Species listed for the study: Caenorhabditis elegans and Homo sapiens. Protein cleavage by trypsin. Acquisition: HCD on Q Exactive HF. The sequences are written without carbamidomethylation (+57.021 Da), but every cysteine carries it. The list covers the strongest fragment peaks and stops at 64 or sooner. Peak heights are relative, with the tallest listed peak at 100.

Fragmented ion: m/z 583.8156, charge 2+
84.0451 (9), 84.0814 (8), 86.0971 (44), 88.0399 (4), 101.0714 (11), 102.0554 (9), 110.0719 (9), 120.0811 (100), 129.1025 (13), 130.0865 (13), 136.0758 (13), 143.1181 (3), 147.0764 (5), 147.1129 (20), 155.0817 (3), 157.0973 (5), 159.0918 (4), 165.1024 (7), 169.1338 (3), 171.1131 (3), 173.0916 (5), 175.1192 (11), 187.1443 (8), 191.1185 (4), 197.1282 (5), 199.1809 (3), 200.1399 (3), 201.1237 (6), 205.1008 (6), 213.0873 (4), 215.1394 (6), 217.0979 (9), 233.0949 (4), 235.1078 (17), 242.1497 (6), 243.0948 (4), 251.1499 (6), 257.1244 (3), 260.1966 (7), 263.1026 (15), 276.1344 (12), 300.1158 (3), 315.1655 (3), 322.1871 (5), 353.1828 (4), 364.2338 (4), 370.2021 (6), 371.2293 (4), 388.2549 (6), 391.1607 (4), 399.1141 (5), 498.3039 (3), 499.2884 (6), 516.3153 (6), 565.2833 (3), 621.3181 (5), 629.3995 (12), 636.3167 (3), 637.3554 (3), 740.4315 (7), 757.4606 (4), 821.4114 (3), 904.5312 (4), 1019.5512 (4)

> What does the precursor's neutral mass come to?
M = (m/z − 1.00728) × 2 = 1165.617 Da.

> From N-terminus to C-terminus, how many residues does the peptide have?
Length: 9 residues.

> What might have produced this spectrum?
FDFQIQQLK
Estimated confidence: 0.99
Close rivals: none

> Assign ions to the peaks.
imm(F): 120.0811
imm(L/I): 86.0971
y1: 147.1129
a2: 235.1078
b2: 263.1026
y1-H2O: 129.1025
y1-NH3: 130.0865
y5: 629.3995
int FQ: 276.1344
imm(Q): 101.0714
imm(Q-NH3): 84.0451
imm(K-NH3): 84.0814
y6-NH3: 740.4315
y2: 260.1966
y4-NH3: 499.2884
y4: 516.3153
int QI: 242.1497
y3: 388.2549
y3-NH3: 371.2293
y6: 757.4606
y7: 904.5312
int DFQ: 391.1607
imm(D): 88.0399
y8: 1019.5512
int QQ: 257.1244
y4-H2O: 498.3039

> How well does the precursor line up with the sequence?
Error in ppm: +3.0 (calculated m/z 583.8139).

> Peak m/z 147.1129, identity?
m/z: 147.1129 | Ion: y1 | Description: the last residue (K), charge 1+

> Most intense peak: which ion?
The peak at m/z 120.0811 comes from imm(F), that is, the immonium ion of phenylalanine.

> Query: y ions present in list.
y1, y2, y3, y4, y5, y6, y7 and y8.